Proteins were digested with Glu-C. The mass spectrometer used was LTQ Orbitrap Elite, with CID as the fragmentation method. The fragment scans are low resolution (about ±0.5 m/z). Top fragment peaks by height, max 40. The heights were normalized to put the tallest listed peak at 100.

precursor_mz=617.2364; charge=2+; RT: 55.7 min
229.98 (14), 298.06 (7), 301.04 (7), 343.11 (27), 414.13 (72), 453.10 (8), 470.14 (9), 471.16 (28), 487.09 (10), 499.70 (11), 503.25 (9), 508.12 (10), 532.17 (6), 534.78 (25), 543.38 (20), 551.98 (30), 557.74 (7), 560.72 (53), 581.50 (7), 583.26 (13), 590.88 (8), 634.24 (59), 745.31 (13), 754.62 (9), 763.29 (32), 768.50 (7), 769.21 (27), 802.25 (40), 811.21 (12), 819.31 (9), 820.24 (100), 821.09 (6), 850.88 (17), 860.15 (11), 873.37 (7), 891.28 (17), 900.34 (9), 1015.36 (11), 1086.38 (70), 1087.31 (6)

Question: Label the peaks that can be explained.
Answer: 820.24 (y7); 414.13 (b4); 1086.38 (b10); 634.24 (y5); 560.72 (y10++); 763.29 (y6); 471.16 (y4 or b5); 343.11 (b3); 891.28 (y8); 745.31 (b7-H2O or y6-H2O); 583.26 (b6-NH3); 1015.36 (b9); 508.12 (b9++); 503.25 (y9++); 900.34 (b8); 873.37 (y8-H2O); 821.09 (y7 iso1); 1087.31 (b10 iso1)

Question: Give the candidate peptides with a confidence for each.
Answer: (+42.01)-ADNAGEYHDAE
Match confidence: very high

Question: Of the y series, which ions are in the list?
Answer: y5, y6, y7, y8, y9 and y10.

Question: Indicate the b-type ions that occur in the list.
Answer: b3, b4, b8, b9 and b10.

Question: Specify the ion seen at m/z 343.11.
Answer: m/z 343.11 is labelled b3, which refers to the first 3 residues (ADN), charge 1+.

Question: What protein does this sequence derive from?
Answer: Plasma membrane ATPase 1 (pma1, P09627), residues 2 to 12.